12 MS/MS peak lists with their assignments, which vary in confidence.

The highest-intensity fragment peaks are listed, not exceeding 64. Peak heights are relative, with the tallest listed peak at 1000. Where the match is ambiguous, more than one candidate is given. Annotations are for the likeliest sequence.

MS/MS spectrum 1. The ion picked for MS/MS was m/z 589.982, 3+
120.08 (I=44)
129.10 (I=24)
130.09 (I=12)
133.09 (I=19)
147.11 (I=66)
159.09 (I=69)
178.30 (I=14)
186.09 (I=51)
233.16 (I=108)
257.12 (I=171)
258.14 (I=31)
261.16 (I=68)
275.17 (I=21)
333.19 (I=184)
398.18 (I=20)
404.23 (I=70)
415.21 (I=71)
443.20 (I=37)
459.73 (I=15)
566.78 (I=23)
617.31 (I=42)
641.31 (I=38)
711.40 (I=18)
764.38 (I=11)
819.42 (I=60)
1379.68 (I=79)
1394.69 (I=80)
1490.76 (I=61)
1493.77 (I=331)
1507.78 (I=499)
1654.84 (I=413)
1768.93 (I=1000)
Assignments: 147.11 (y(1)); 275.17 (y(2)); 641.31 (y(11)++); 1394.69 (y(12)); 1507.78 (y(13)); 1654.84 (y(14)); 261.16 (b(2)); 1493.77 (b(13)); 129.10 (y(1)-H2O); 130.09 (y(1)-NH3); 258.14 (y(2)-NH3); 1490.76 (y(13)-NH3); 819.42 (y(14)-NH3++); 233.16 (a(2)); 120.08 (immonium F)
Hits: {"IFLLTNNNLLLADQK plus a calcium ion in place of two protons (+37.947 Da), site not determined": 0.40, "another sequence or form": 0.60}

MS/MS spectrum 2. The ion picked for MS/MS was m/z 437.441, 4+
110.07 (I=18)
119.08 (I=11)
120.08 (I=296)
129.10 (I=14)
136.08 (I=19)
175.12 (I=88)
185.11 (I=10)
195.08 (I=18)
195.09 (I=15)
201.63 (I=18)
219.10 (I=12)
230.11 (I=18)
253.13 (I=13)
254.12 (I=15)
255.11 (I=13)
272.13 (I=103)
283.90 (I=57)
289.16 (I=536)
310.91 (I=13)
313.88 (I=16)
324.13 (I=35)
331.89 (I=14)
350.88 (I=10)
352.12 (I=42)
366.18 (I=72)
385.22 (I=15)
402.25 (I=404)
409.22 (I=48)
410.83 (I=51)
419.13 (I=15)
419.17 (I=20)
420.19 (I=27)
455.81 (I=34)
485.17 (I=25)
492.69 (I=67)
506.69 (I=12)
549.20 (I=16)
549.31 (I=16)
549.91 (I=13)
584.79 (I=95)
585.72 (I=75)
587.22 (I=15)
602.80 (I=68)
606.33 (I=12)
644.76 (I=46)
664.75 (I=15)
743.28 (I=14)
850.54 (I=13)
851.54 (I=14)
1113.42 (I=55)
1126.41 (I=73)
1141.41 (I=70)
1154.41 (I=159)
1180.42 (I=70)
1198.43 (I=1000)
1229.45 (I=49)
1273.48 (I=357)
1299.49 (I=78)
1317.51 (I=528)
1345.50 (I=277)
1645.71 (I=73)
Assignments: 175.12 (y(1)); 289.16 (y(2)); 402.25 (y(3)); 201.63 (y(3)++); 549.31 (y(4)); 606.33 (y(5)); 230.11 (b(2)); 1141.41 (b(10)); 1198.43 (b(11)); 1345.50 (b(12)); 272.13 (y(2)-NH3); 385.22 (y(3)-NH3); 1180.42 (b(11)-H2O); 1113.42 (a(10)); 1317.51 (a(12)); 120.08 (immonium F)
Hits: {"TQETPSAQMEGFLNR with a calcium ion in place of two protons (+37.947 Da); the site is not settled": 0.90}

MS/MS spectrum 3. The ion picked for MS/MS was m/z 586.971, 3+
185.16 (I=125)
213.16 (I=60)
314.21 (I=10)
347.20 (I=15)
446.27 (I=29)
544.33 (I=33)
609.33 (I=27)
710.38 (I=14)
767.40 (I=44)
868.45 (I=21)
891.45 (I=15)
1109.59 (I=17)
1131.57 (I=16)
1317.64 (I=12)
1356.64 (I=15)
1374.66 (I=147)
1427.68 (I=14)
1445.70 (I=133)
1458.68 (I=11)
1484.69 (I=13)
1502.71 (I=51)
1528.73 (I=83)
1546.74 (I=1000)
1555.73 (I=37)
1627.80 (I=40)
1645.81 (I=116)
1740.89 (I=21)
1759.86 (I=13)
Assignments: 446.27 (y(4)); 609.33 (y(5)); 1131.57 (b(9)-H2O)
Hits: {"KM(ox)IQQTFQQYASLR via the M+1 peak": 0.60, "another sequence or form": 0.40}

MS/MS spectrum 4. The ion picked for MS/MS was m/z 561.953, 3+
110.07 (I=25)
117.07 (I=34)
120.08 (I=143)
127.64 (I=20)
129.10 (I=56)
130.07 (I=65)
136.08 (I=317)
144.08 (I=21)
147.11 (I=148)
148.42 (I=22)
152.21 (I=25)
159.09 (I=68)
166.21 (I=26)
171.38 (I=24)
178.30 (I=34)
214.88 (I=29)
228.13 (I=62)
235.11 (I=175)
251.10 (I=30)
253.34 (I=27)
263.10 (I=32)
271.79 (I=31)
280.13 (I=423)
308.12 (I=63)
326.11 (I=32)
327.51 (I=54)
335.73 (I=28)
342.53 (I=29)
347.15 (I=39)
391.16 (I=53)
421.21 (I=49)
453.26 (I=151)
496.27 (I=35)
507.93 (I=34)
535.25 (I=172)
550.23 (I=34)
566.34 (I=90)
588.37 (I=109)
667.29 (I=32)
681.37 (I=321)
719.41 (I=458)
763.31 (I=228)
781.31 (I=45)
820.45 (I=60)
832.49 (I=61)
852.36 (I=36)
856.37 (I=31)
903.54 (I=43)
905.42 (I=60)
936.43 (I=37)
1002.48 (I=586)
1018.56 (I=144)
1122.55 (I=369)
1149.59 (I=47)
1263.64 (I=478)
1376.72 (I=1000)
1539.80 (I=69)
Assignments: 147.11 (y(1)); 588.37 (y(5)); 719.41 (y(6)); 832.49 (y(7)); 903.54 (y(8)); 1018.56 (y(9)); 1149.59 (y(10)); 1263.64 (y(11)); 1376.72 (y(12)); 1539.80 (y(13)); 308.12 (b(2)); 421.21 (b(3)); 535.25 (b(4)); 781.31 (b(6)); 852.36 (b(7)); 129.10 (y(1)-H2O); 763.31 (b(6)-H2O); 117.07 (a(1)); 280.13 (a(2)); 228.13 (internal LN); 136.08 (immonium Y)
Hits: {"(cam)-SYLNMDAIMEAIKK": 0.85, "another sequence or form": 0.15}

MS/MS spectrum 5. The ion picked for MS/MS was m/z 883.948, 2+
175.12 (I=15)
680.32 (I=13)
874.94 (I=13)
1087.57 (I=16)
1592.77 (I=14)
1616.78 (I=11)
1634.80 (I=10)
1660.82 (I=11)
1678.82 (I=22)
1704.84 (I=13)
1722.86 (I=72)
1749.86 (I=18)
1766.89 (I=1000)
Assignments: 175.12 (y(1)); 1087.57 (y(10)); 680.32 (b(6)); 1592.77 (b(15)); 874.94 (parent-H2O++); 1766.89 (parent)
Hits: {"TTLQVDTLNAELAAER with a sodium ion in place of a proton (+21.982 Da) (unlocalised)": 0.40, "another sequence or form": 0.60}

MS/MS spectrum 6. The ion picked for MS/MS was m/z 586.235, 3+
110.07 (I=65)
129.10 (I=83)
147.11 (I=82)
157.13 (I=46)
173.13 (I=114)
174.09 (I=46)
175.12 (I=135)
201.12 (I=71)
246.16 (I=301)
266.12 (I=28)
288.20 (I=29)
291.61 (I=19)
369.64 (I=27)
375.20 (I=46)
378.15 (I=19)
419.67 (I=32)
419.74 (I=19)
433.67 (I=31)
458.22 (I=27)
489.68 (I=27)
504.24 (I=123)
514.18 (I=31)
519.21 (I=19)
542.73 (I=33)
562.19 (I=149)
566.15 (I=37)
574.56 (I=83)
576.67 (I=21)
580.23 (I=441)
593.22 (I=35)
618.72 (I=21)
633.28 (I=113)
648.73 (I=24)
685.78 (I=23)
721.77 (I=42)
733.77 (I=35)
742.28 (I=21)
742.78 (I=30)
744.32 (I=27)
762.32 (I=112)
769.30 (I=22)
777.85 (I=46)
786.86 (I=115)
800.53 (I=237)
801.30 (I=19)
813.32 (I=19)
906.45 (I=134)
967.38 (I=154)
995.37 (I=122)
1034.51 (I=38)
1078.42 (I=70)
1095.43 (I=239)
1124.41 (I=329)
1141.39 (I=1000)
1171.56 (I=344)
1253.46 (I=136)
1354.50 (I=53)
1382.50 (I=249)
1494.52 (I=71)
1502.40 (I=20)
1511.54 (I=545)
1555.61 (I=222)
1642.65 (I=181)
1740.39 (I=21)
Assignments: 175.12 (y(1)); 246.16 (y(2)); 375.20 (y(3)); 504.24 (y(4)); 633.28 (y(5)); 762.32 (y(6)); 721.77 (y(11)++); 1555.61 (y(12)); 519.21 (y(12)+++); 1642.65 (y(13)); 995.37 (b(8)); 1124.41 (b(9)); 1253.46 (b(10)); 1382.50 (b(11)); 1511.54 (b(12)); 744.32 (y(6)-H2O); 648.73 (y(10)-H2O++); 769.30 (y(12)-H2O++); 813.32 (y(13)-NH3++); 1494.52 (b(12)-NH3); 174.09 (a(2)); 967.38 (a(8)); 1354.50 (a(11)); 580.23 (parent-H2O+++); 173.13 (internal SL-CO); 201.12 (internal SL)
Hits: {"NSLQEQQEEEEEAR + a calcium ion in place of two protons (+37.947 Da) (site open)": 0.90}

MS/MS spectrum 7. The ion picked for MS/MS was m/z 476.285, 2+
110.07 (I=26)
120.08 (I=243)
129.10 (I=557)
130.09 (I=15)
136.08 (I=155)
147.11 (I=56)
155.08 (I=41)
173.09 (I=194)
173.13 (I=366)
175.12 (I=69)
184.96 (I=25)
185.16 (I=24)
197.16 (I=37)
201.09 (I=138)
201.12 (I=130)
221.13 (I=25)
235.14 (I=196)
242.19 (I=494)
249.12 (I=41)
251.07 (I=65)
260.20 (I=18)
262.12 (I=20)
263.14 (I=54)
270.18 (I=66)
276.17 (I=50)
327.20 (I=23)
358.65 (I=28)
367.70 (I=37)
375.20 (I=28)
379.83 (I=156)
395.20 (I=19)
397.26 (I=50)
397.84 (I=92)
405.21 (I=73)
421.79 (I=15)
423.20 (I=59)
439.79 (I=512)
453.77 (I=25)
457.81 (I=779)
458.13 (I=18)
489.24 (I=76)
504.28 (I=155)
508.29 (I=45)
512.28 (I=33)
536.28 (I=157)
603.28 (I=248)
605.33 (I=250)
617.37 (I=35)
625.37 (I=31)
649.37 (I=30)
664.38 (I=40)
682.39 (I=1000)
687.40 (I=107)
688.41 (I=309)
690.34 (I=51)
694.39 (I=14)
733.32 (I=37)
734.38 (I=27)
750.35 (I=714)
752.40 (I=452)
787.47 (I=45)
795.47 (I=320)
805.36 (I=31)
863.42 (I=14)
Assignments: 147.11 (y(1)); 260.20 (y(2)); 397.26 (y(3)); 512.28 (y(4)); 625.37 (y(5)); 682.39 (y(6)); 795.47 (y(7)); 270.18 (b(2)); 327.20 (b(3)); 130.09 (y(1)-NH3); 664.38 (y(6)-H2O); 129.10 (a(1)); 242.19 (a(2)); 423.20 (internal GIDH); 110.07 (immonium H)
Hits: {"(cam)-VIGIDHIK": 0.80, "another sequence or form": 0.20}

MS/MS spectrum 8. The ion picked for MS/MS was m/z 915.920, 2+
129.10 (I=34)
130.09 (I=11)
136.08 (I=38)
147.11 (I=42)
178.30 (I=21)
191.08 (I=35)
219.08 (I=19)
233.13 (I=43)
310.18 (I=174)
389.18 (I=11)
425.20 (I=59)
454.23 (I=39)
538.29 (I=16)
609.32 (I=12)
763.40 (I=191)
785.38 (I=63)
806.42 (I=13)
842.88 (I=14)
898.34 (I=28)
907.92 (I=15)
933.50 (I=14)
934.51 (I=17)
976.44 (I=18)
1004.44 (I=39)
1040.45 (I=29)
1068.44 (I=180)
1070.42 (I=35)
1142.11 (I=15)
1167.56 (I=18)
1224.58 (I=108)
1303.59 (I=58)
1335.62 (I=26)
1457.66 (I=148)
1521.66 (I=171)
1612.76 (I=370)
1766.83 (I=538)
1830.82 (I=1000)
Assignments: 147.11 (y(1)); 310.18 (y(2)); 425.20 (y(3)); 538.29 (y(4)); 609.32 (y(5)); 763.40 (y(7)); 933.50 (y(9)); 1167.56 (y(11)); 1224.58 (y(12)); 1612.76 (y(15)); 219.08 (b(2)); 898.34 (b(8)); 1068.44 (b(10)); 1521.66 (b(15)); 129.10 (y(1)-H2O); 130.09 (y(1)-NH3); 1335.62 (y(13)-NH3); 1004.44 (b(10)-CH4SO); 1457.66 (b(15)-CH4SO); 191.08 (a(2)); 1040.45 (a(10)); 1830.82 (parent); 389.18 (internal PYQ); 454.23 (internal PGALD); 136.08 (immonium Y)
Hits: {"M(ox)APYQGPDAVPGALDYK, carrying a sodium ion in place of a proton (+21.982 Da) at an undetermined site": 0.90}

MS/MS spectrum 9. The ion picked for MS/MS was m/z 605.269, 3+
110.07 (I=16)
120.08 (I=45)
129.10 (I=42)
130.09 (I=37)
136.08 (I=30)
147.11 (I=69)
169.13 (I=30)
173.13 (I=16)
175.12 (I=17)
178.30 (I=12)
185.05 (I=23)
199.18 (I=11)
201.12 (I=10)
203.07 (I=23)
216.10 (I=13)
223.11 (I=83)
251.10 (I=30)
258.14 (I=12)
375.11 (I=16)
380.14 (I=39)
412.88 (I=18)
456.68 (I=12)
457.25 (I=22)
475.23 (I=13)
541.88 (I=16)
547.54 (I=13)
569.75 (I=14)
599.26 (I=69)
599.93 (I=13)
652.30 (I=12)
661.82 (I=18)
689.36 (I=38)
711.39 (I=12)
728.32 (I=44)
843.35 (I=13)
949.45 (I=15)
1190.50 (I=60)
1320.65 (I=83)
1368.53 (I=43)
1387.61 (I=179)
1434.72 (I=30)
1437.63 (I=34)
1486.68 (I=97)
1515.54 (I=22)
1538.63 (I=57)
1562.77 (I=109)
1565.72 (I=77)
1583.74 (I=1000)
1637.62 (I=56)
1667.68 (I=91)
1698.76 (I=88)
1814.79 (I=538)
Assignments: 147.11 (y(1)); 1387.61 (y(12)); 1486.68 (y(13)); 1583.74 (y(14)); 1698.76 (y(15)); 1368.53 (b(12)); 1538.63 (b(14)); 1667.68 (b(15)); 129.10 (y(1)-H2O); 130.09 (y(1)-NH3); 258.14 (y(2)-H2O); 1565.72 (y(14)-H2O); 203.07 (a(2)); 599.26 (parent-H2O+++); 173.13 (internal VT-CO); 201.12 (internal VT); 216.10 (internal TN); 120.08 (immonium F)
Hits: {"DDPVTNLNNAFEVAEK, carrying a calcium ion in place of two protons (+37.947 Da) at an undetermined site": 0.40, "another sequence or form": 0.60}

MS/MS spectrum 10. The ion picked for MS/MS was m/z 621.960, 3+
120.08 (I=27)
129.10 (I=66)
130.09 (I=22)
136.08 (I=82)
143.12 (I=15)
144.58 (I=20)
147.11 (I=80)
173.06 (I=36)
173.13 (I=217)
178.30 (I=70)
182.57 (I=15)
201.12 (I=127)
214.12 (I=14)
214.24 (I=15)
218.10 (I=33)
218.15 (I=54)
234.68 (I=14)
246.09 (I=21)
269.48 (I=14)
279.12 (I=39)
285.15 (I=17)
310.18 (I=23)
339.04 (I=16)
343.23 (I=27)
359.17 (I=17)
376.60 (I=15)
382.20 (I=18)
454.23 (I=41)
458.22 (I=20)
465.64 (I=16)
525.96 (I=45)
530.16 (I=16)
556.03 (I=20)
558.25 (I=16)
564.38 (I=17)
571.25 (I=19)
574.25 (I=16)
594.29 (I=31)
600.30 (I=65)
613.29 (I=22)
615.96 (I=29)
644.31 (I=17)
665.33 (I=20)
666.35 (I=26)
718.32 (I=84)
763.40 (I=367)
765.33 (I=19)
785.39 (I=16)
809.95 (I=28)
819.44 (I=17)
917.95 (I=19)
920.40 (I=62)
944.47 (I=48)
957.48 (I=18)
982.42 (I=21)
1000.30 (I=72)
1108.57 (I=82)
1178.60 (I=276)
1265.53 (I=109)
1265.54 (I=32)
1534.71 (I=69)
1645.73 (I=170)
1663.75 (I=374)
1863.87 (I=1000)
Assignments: 147.11 (y(1)); 218.15 (y(2)); 944.47 (y(9)); 1265.53 (y(12)); 718.32 (y(14)++); 1534.71 (y(15)); 1663.75 (y(16)); 201.12 (b(2)); 920.40 (b(9)); 129.10 (y(1)-H2O); 130.09 (y(1)-NH3); 1645.73 (y(16)-H2O); 173.13 (a(2)); 615.96 (parent-H2O+++); 1863.87 (parent)
Hits: {"TVEVAVPADPANLDSEAK and a calcium ion in place of two protons (+37.947 Da), position not fixed by the fragments": 0.40, "another sequence or form": 0.60}

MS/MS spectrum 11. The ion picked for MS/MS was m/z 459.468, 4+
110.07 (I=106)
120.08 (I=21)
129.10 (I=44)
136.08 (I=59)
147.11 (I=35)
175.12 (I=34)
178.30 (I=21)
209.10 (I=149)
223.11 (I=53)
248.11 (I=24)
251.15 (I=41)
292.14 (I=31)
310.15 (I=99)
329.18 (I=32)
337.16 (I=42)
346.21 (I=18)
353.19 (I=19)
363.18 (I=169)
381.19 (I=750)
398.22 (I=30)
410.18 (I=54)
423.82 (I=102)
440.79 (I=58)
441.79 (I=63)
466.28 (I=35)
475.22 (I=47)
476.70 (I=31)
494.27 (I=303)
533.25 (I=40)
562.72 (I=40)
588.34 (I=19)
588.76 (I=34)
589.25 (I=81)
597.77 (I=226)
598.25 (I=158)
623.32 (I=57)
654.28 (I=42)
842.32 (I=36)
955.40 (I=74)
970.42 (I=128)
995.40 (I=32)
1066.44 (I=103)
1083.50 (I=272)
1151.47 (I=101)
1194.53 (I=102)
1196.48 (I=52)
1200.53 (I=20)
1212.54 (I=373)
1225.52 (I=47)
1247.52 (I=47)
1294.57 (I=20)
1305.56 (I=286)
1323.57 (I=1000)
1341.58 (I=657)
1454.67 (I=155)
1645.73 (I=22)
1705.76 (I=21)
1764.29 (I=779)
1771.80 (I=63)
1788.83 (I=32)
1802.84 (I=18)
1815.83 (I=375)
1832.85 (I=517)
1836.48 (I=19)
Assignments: 147.11 (y(1)); 346.21 (y(3)); 588.34 (y(5)); 970.42 (y(8)); 1083.50 (y(9)); 1212.54 (y(10)); 1341.58 (y(11)); 1454.67 (y(12)); 209.10 (b(2)); 310.15 (b(3)); 381.19 (b(4)); 494.27 (b(5)); 623.32 (b(6)); 1247.52 (b(11)); 129.10 (y(1)-H2O); 329.18 (y(3)-NH3); 476.70 (y(8)-H2O++); 533.25 (y(9)-H2O++); 1194.53 (y(10)-H2O); 597.77 (y(10)-H2O++); 1323.57 (y(11)-H2O); 292.14 (b(3)-H2O); 363.18 (b(4)-H2O); 353.19 (a(4)); 466.28 (a(5)); 110.07 (immonium H)
Hits: {"HATALEELSEQLEQAK with a calcium ion in place of two protons (+37.947 Da); the site is not settled": 0.90}

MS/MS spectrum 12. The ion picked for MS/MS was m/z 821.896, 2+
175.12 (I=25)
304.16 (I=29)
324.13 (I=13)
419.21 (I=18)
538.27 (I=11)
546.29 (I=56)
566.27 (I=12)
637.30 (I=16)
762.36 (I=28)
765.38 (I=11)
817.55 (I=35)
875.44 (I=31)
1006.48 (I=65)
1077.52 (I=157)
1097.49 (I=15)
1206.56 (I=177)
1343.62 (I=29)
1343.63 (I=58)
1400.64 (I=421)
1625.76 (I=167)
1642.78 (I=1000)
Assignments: 175.12 (y(1)); 304.16 (y(2)); 546.29 (y(4)); 762.36 (y(6)); 875.44 (y(7)); 1006.48 (y(8)); 1077.52 (y(9)); 1206.56 (y(10)); 1343.62 (y(11)); 566.27 (b(4)); 637.30 (b(5)); 1097.49 (b(9)); 419.21 (b(3)-H2O); 538.27 (a(4)); 1642.78 (parent)
Hits: {"(cam)-NKHEAMITDLEER": 0.30, "NKH(cam)EAMITDLEER": 0.20, "NK(cam)HEAMITDLEER": 0.20, "another sequence or form": 0.30}

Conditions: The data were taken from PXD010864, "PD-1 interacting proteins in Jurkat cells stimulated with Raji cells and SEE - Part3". This one is from Homo sapiens. Affinity purification-mass spectrometry of Twin-Strep-tagged PD-1 expressed in Jurkat T cells to define the PD-1 interactome after contact with Raji B cells, with or without PD-L1 and the superantigen SEE. Cells were lysed before or 2 and 5 min after contact, with untagged PD-1 Jurkat cells as specificity controls, in three biological replicates. The runs here are peak lists from data-dependent runs used for spectral library building. Digest: trypsin. The experiment used Orbitrap Fusion Lumos as its mass spectrometer. Multiply charged fragments may be listed at their singly charged m/z, since the data were charge-deconvoluted.